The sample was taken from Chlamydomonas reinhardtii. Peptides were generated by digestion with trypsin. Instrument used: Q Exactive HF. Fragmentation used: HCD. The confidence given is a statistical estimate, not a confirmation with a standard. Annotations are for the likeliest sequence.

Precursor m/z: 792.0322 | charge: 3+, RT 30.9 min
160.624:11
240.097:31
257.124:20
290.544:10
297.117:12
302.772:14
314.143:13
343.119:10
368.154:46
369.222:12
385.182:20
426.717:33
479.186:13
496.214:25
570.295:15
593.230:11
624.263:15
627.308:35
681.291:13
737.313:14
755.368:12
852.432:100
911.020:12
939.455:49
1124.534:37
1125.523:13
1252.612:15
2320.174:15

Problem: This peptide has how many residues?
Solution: Residues: 23.

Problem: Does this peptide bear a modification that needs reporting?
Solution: The answer is yes: cyclisation to pyroglutamate on the N-terminus.

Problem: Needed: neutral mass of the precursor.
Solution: Taking the proton mass 1.00728 off the m/z and then multiplying by 3 gives 2373.075 Da.

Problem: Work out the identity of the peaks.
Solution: 240.097 is b2, 257.124 is internal QQ, 314.143 is internal QQG, 368.154 is b3, 369.222 is y3, 385.182 is internal QQQ, 426.717 is y9^2, 479.186 is b4-NH3, 496.214 is b4, 570.295 is y6, 624.263 is b5, 627.308 is y7, 681.291 is b6, 755.368 is y8, 852.432 is y9, 939.455 is y10, 1124.534 is y12, 1252.612 is y13

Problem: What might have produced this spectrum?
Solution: (-17.03)-QQQQQGQGQQQGQSPQGGSGPPR
Confidence in the match: high

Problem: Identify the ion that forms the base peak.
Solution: The peak at m/z 852.432 is y9: the last 9 residues (PQGGSGPPR), charge 1+.